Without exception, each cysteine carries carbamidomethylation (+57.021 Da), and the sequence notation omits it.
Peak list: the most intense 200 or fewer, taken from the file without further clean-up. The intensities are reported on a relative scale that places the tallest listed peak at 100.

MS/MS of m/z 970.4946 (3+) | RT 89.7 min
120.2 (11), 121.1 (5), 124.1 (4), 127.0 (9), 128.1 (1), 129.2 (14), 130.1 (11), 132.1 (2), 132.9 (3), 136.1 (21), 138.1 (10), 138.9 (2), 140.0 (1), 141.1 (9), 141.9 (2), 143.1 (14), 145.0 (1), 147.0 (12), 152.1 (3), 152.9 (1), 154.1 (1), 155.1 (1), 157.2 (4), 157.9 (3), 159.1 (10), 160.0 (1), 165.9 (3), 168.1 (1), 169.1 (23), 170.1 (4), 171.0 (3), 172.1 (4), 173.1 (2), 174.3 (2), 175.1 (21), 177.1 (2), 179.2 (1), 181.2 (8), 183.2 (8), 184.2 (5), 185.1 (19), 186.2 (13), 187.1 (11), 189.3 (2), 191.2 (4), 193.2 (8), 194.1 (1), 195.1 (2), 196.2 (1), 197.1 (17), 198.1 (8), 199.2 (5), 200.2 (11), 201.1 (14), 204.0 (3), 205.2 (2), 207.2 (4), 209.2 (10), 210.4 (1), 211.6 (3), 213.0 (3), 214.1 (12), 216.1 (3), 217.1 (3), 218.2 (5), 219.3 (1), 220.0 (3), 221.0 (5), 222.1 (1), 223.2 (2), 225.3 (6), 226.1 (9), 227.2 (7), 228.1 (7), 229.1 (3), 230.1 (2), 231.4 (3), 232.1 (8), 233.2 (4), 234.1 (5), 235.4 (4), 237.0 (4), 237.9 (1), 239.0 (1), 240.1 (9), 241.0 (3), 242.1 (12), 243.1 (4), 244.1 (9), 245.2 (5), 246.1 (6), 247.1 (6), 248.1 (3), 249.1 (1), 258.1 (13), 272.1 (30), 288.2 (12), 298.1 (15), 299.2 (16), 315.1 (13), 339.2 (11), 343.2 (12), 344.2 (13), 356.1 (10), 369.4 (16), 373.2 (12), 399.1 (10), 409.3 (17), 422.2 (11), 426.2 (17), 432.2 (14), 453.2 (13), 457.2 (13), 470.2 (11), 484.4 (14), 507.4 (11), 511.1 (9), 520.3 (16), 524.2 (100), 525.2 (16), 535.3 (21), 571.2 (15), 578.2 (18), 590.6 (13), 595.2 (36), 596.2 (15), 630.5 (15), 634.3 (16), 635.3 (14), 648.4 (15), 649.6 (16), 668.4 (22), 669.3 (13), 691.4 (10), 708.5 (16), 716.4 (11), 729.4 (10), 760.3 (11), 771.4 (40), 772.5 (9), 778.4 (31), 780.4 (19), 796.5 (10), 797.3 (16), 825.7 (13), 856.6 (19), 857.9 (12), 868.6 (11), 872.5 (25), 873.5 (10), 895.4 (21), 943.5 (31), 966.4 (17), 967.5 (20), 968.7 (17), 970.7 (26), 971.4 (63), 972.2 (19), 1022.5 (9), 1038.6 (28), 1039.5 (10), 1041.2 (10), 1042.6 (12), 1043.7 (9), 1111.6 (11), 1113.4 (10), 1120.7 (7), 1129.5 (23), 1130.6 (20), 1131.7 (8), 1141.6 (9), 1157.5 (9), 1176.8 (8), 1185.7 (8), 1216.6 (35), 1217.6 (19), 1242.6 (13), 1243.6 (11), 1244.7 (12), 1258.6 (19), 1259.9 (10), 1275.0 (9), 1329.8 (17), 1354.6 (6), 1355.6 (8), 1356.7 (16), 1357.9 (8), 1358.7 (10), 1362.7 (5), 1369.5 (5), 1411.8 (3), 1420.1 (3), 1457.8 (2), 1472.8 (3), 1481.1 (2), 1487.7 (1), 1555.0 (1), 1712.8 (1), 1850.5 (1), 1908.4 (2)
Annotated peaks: 120.2 = immonium F; 136.1 = immonium Y; 175.1 = y1; 214.1 = b2; 272.1 = y2; 299.2 = a3; 409.3 = y3; 484.4 = b9++; 535.3 = b5; 648.4 = b6 or y18+++; 668.4 = y6; 729.4 = y13++; 796.5 = y7; 895.4 = y8; 966.4 = y9; 967.5 = b9; 1038.6 = b10; 1039.5 = b10 iso1; 1129.5 = y10; 1130.6 = y10 iso1; 1185.7 = b11; 1242.6 = b12; 1243.6 = b12 iso1; 1355.6 = b13; 1457.8 = y13
Shortlist:
- NVLHALGFDAFGLPAEQYAVQTGTHPR (secure, 99%)
Modified residues: none | Elemental formula: C132H197N37O38 | Precursor error: -0.0 ppm | Share of listed intensity explained: 19% | Bond coverage: 16 of 26 | Source protein: Leucine--tRNA ligase (leuS, A0R7H5) | Location: 102-128 | Species: Mycolicibacterium smegmatis | Observed mass: 2908.462 Da

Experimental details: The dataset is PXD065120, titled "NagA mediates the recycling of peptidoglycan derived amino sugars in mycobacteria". Organism(s): Mycolicibacterium smegmatis. The sample: material: whole cells; medium: Middlebrook 7H9; time: mid-exponential phase (OD600 0.8); genotype: nagA deletion mutant. Digestion: trypsin. Instrument: Orbitrap Fusion. The fragment scans are low resolution (about ±0.5 m/z).